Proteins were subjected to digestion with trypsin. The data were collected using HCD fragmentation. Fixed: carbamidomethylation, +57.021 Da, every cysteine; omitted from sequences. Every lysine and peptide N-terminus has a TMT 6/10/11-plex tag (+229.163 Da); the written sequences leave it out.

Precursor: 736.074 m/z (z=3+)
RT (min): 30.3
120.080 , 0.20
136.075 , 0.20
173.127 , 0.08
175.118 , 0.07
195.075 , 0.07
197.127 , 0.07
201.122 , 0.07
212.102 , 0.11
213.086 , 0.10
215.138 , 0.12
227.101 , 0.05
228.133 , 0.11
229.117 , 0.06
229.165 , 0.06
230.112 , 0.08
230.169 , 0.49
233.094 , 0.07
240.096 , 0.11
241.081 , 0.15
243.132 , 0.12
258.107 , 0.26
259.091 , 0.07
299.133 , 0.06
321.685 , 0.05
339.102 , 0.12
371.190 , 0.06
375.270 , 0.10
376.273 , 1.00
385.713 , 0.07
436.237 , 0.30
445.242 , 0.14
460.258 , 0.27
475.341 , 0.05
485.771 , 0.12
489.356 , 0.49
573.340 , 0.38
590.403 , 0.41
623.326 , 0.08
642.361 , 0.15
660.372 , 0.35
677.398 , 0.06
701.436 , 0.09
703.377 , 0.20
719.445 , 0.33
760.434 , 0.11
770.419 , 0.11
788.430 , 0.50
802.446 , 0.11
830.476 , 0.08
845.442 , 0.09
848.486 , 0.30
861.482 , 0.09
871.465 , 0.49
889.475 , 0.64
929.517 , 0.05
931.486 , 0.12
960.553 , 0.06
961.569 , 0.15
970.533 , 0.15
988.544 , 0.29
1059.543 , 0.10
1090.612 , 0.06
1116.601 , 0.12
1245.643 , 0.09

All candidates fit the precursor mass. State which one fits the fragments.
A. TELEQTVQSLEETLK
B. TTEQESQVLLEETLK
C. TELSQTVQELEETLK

Answer: C

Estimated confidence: almost certain
Peak assignments: y1 at 376.273, y2 at 489.356, y3 at 590.403, y4 at 719.445, y5 at 848.486, y6 at 961.569, y7 at 1090.612, b2 at 460.258, b3 at 573.340, b4 at 660.372, b5 at 788.430, b6 at 889.475, b7 at 988.544, b8 at 1116.601, b9 at 1245.643, y4-H2O at 701.436, y5-H2O at 830.476, b4-H2O at 642.361, b5-H2O at 770.419, b6-H2O at 871.465, b7-H2O at 970.533, a5 at 760.434, a6 at 861.482, a7 at 960.553, int(LS-CO) at 173.127, int(TL-H2O) at 197.127, int(LS) at 201.122, int(QT-H2O) at 212.102, int(TL) at 215.138, int(VQ) at 228.133, int(QT) at 230.112, int(QE-H2O) at 240.096, int(EE-H2O) at 241.081, int(EL) at 243.132, int(QE) at 258.107, int(EE) at 259.091, int(QEL) at 371.190, tag ion at 230.169